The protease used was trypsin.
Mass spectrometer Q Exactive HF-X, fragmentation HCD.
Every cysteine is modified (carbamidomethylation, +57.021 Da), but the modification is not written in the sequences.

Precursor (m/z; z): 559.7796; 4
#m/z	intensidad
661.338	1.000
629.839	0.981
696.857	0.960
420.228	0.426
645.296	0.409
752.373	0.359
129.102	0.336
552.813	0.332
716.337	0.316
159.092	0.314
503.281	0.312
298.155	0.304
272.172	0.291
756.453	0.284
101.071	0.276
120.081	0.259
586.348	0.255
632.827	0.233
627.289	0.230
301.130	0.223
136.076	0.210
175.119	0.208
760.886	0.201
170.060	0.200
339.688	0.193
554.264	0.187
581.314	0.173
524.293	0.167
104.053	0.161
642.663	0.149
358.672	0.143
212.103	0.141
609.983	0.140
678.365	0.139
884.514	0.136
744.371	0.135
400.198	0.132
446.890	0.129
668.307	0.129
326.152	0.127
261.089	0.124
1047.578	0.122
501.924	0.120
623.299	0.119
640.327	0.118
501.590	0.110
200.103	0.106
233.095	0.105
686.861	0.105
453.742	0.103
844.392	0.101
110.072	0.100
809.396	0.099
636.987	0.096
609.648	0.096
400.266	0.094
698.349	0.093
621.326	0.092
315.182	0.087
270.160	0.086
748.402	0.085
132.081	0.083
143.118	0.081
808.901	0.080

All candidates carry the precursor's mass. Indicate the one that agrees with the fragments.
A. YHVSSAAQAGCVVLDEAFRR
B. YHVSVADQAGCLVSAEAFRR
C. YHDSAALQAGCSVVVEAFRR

Option A.

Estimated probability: 99%
Fragment matches:
imm. Q: 101.071
imm. H: 110.072
imm. F: 120.081
imm. Y: 136.076
y1: 175.119
internal-AQ: 200.103
b2: 301.130
y5^2: 339.688
b7^2: 358.672
b3: 400.198
y7^2: 453.742
y8^2: 503.281
y9^2: 552.813
b6-H2O: 627.289
y10^2: 632.827
b6: 645.296
y11^2: 661.338
y5: 678.365
y12^2: 696.857
b7: 716.337
y13-NH3^2: 752.373
y13^2: 760.886
b8: 844.392